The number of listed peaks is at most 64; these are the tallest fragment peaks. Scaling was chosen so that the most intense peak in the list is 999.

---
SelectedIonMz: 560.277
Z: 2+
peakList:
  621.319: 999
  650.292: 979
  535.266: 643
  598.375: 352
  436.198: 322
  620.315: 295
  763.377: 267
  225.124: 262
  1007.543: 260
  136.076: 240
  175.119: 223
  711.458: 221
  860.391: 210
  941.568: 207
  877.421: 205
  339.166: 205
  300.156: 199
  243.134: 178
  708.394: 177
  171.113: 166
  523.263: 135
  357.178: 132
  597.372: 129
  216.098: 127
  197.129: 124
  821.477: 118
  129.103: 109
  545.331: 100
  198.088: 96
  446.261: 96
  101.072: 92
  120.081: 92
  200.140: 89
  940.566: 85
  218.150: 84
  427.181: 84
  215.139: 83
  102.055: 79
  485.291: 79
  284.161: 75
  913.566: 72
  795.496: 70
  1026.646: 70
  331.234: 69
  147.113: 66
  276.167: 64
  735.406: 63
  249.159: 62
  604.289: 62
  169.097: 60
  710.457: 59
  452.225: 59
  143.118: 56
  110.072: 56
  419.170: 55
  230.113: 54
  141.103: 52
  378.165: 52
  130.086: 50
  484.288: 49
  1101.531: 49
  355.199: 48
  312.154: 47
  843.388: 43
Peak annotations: y1 at 175.119 | y2 at 276.167 | y3 at 436.198 | y4 at 535.266 | y5 at 650.292 | y6 at 763.377 | y7 at 877.421 | b2 at 243.134 | b3 at 357.178 | y3-NH3 at 419.170 | y7-NH3 at 860.391 | b2-H2O at 225.124 | b3-H2O at 339.166 | a2 at 215.139
Best match: [Formyl]-ITNLDVC[Carbamidomethyl]TR
ID confidence: 0.85
Other candidates: IT[Formyl]NLDVC[Carbamidomethyl]TR (confidence 0.05)
Calculated mass: 1118.5390 Da
Share of listed intensity explained: 38%
Backbone bonds with an ion: 7 of 8
Residues whose order the peaks leave open: I1-T2

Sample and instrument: Species of origin: Trypanosoma brucei. Conditions of this sample: material: cells; time: bloodstream form. The protease here was trypsin. Instrument | Q Exactive. Multiply charged fragments may be listed at their singly charged m/z, since the data were charge-deconvoluted.